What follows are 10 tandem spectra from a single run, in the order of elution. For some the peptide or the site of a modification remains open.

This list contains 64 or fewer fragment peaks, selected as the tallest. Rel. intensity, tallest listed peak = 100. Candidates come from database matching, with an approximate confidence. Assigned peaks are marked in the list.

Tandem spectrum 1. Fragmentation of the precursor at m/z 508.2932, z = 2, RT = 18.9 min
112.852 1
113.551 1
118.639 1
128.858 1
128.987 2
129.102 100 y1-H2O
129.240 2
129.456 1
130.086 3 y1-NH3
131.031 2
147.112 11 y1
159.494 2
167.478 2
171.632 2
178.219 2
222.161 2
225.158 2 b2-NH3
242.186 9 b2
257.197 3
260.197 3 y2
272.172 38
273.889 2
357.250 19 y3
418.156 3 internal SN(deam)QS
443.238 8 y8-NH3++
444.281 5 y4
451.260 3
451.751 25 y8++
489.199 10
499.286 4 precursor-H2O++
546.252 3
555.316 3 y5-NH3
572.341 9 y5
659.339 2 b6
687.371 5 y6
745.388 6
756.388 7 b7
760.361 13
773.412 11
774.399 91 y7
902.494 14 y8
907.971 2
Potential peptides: {"IKSN(deam)QSPLK": 0.98}
Protein match: T9SS type A sorting domain-containing protein (Fjoh_3108, A5FF99) | Measured neutral mass: 1014.572 Da | Residues the ladder does not order: none

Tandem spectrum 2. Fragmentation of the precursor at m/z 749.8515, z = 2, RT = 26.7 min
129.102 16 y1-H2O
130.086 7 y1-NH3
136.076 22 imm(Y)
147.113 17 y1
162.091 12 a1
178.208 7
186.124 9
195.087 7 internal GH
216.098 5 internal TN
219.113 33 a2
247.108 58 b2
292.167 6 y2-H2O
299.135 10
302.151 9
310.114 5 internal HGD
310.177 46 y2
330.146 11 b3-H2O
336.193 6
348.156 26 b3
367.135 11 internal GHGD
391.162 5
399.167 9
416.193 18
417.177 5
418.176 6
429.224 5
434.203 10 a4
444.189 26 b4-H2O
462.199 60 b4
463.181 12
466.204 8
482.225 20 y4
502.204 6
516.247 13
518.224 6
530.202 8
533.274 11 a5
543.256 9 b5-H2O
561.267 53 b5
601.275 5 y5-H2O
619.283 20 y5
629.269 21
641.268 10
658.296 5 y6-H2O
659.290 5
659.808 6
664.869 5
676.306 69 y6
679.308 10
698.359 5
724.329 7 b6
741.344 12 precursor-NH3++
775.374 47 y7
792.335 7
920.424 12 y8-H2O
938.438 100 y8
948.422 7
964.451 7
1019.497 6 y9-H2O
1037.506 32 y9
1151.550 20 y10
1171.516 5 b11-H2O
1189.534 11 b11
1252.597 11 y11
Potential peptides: {"(+26)-YGTNVYVGHGDYK": 0.90}
Protein match: Glycosyl hydrolase-like 10 domain-containing protein (Fjoh_4809, A5FAG6) | Measured neutral mass: 1497.688 Da | Residues the ladder does not order: Y1-G2, G10-D11

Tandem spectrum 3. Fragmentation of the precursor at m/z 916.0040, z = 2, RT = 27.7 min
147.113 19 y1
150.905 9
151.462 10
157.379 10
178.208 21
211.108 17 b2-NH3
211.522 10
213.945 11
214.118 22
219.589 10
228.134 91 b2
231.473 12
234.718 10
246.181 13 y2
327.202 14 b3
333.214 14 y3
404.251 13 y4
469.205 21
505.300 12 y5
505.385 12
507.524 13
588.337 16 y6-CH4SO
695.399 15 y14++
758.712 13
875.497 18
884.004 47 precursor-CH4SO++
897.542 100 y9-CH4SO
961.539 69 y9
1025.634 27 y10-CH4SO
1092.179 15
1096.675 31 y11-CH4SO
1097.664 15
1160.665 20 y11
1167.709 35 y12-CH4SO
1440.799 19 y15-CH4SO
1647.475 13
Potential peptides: {"INVN(deam)GTAAKPVIM(ox)TASVK": 0.90}
Protein match: Hypothetical lipoprotein (Fjoh_0546, A5FMJ3) | Measured neutral mass: 1829.993 Da | Residues the ladder does not order: I1-N2, G5-A7, A8-K9, P10-M13

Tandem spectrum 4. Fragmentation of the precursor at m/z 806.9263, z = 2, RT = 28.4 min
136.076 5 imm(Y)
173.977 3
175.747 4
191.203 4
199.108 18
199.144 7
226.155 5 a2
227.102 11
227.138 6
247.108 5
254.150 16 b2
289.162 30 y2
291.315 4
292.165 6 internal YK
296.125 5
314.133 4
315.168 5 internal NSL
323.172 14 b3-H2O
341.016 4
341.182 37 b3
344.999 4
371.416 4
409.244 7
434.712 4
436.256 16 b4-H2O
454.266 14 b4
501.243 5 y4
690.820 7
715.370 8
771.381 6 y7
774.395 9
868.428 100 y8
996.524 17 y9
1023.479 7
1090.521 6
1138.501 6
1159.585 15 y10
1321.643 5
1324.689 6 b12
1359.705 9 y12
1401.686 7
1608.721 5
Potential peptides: {"(+26)-INSLYKPGVNPDNR": 0.85}
Protein match: RagB/SusD domain protein (Fjoh_0184, A5FNK0) | Measured neutral mass: 1611.838 Da | Residues the ladder does not order: I1-N2, G8-N10, P11-D12, N13-R14

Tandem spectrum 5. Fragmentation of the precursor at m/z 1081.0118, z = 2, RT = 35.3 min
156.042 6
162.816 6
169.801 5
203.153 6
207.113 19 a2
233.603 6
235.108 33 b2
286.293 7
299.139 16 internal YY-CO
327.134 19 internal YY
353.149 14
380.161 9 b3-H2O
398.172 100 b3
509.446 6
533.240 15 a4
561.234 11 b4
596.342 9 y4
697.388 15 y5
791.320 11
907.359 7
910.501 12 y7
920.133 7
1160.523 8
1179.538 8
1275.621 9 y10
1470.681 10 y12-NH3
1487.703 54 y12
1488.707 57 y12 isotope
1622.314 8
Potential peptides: {"SFYYIPDSYDNVTK(cam)TYK": 0.70}
Measured neutral mass: 2160.009 Da

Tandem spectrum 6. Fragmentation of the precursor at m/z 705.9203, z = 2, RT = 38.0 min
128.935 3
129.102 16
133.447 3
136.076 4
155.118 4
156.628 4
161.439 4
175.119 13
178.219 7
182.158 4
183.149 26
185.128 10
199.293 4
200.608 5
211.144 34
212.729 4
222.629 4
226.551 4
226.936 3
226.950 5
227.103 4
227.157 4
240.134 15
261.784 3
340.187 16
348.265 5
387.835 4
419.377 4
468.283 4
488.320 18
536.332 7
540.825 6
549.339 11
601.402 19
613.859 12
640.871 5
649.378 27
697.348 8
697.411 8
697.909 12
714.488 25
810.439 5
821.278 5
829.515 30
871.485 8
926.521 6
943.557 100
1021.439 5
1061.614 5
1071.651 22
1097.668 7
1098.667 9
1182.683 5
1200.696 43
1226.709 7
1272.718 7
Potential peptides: no reliable match
Measured neutral mass: 1409.826 Da

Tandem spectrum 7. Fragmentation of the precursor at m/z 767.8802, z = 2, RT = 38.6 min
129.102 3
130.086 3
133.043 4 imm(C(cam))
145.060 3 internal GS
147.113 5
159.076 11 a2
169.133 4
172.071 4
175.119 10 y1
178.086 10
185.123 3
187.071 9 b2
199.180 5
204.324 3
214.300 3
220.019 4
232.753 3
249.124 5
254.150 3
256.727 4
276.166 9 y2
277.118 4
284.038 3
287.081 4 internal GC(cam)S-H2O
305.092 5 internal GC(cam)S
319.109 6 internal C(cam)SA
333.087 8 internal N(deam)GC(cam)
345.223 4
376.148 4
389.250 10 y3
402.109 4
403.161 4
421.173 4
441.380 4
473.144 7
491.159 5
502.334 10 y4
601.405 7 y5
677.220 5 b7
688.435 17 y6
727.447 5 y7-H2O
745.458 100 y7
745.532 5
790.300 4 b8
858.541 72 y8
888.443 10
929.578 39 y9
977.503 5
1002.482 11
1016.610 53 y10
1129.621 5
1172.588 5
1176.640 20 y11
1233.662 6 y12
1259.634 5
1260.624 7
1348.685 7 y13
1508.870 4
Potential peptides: {"DAN(deam)GC(cam)SAIGSVLITR": 0.99}
Protein match: SprB (sprB, A1E5U5) | Measured neutral mass: 1533.746 Da | Residues the ladder does not order: D1-A2

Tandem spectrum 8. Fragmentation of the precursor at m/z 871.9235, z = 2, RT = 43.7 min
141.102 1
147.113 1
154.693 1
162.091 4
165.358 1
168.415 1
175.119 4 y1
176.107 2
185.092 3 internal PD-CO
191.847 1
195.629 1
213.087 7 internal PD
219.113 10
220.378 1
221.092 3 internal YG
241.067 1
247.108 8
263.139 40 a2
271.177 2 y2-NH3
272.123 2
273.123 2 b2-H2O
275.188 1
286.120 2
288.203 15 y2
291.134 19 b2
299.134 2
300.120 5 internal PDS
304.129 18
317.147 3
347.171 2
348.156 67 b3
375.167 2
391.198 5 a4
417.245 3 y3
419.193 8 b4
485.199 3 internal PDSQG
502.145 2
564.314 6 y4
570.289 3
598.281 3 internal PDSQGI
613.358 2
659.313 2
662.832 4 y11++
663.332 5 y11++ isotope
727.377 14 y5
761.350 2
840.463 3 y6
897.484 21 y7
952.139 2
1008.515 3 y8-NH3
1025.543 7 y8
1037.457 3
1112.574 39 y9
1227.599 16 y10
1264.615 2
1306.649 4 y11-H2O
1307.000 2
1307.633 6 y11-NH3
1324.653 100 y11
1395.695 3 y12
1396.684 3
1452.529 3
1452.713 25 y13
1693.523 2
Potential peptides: {"(+26)-TYGAPDSQGIYFELR": 0.85}
Protein match: Hypothetical lipoprotein (Fjoh_0069, A5FNV5) | Measured neutral mass: 1741.832 Da | Residues the ladder does not order: T1-Y2

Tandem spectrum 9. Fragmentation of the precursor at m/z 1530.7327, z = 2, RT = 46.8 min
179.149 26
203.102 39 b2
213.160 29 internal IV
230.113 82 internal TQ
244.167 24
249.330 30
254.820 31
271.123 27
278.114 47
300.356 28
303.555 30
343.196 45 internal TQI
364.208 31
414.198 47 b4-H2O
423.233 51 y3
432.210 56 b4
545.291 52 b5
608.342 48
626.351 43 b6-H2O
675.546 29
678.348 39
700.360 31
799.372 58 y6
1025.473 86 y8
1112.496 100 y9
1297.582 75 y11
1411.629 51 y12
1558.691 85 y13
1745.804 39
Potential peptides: {"TTTQIVFPADELSVFNGQSPEGTW(diox)TFR": 0.40}
Measured neutral mass: 3059.451 Da

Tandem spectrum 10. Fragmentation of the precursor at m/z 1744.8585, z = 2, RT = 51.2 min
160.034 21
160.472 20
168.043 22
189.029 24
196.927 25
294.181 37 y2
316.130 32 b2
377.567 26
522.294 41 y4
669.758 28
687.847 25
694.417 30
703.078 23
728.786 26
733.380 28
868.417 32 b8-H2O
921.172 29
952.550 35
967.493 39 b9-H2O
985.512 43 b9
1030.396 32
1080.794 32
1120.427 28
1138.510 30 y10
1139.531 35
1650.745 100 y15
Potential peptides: {"WELTEVGAVLAGQEILQPATNEGC(cam)ANDVVEFK as its M+1 isotope": 0.60}
Measured neutral mass: 3487.702 Da (M+1 peak)

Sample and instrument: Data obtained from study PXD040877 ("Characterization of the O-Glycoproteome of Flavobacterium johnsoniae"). Sample origin: Flavobacterium johnsoniae UW101. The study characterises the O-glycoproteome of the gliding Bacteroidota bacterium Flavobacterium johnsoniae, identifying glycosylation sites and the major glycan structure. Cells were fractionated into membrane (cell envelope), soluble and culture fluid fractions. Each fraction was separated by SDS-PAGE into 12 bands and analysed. Sample details: strain: UW101; extract: SDS-PAGE gel bands, trypsin digest. Protease: trypsin. Data acquired on Orbitrap Fusion Lumos.